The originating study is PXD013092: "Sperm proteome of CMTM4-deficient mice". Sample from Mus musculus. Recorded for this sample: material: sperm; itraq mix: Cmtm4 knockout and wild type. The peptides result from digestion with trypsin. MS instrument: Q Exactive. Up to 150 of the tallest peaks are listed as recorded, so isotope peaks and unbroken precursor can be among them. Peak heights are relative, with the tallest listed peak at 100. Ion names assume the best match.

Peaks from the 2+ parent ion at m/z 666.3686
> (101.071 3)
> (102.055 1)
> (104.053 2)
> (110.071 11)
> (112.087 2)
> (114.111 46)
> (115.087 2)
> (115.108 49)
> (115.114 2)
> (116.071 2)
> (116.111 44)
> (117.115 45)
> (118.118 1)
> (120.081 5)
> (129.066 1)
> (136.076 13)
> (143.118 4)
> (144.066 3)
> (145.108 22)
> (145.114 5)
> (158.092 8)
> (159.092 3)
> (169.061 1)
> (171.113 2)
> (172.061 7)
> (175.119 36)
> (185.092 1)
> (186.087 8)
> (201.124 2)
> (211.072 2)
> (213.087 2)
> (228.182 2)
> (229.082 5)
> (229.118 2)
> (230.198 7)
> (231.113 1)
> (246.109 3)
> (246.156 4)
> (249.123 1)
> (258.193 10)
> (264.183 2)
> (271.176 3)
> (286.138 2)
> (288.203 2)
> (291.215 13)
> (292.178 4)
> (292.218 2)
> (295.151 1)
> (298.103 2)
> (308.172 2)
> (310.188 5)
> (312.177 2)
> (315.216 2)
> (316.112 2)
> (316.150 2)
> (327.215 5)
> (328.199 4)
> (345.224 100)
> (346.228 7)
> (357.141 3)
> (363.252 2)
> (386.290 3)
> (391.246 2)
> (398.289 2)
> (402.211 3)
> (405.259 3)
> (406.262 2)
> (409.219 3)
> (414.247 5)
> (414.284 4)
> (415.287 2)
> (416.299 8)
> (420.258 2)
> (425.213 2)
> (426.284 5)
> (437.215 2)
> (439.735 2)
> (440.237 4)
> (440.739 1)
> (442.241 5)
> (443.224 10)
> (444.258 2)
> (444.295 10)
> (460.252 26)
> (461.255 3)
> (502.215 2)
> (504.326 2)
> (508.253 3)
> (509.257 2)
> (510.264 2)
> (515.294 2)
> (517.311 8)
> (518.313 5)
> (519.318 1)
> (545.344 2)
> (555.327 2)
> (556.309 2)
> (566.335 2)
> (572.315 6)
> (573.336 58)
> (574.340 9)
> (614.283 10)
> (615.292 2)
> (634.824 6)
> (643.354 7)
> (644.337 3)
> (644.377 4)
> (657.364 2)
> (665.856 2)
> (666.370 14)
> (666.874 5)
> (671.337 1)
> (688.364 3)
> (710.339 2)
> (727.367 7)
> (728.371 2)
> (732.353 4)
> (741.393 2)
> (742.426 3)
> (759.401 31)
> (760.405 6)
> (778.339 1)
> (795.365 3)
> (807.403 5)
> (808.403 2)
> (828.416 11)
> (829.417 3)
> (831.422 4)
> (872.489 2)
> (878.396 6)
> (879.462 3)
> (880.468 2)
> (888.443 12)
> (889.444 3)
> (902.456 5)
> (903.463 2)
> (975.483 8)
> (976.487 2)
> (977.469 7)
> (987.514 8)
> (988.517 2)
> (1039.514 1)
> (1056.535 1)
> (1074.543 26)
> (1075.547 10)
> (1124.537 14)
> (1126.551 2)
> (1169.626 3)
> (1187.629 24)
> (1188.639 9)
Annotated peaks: 175.119 (y1 +R); 288.203 (y2 +L); 460.252 (y4 +N[Deamidated]G); 688.364 (y6 +DI); 888.443 (y8 +EA); 1074.543 (y10 +SV); 258.193 (b1 +[iTRAQ4plex]-L); 345.224 (b2 +S); 444.295 (b3 +V); 573.336 (b4 +E); 644.377 (b5 +A); 759.401 (b6 +D); 872.489 (b7 +I); 987.514 (b8 +N[Deamidated]); 158.092 (y1-NH3); 271.176 (y2-NH3); 328.199 (y3-NH3); 442.241 (y4-H2O); 443.224 (y4-NH3); 556.309 (y5-NH3); 671.337 (y6-NH3); 1056.535 (y10-H2O); 327.215 (b2-H2O); 426.284 (b3-H2O); 555.327 (b4-H2O); 741.393 (b6-H2O); 230.198 (a1); 416.299 (a3); 545.344 (a4); 657.364 (parent-H2O++); 666.370 (parent++); 143.118 (int GL-CO); 171.113 (int GL); 201.124 (int VE-CO); 229.118 (int VE); 286.138 (int IN[Deamidated]G); 298.103 (int EAD-H2O); 316.112 (int EAD); 316.150 (int SVE); 102.055 (imm(E)); 112.087 (imm(R-NH3)); 145.108 (cleaved tag); 114.111 (reporter ion); 115.108 (reporter ion); 115.114 (reporter ion); 116.111 (reporter ion); 117.115 (reporter ion); 118.118 (reporter ion isotope); 346.228 (b2 isotope); 461.255 (y4 isotope); 574.340 (b4 isotope); 666.874 (parent++ isotope); 760.405 (b6 isotope); 889.444 (y8 isotope); 988.517 (b8 isotope); 1075.547 (y10 isotope)
Interpretation: [iTRAQ4plex]-LSVEADIN[Deamidated]GLR
Reliability: high
Residues the ladder does not order: none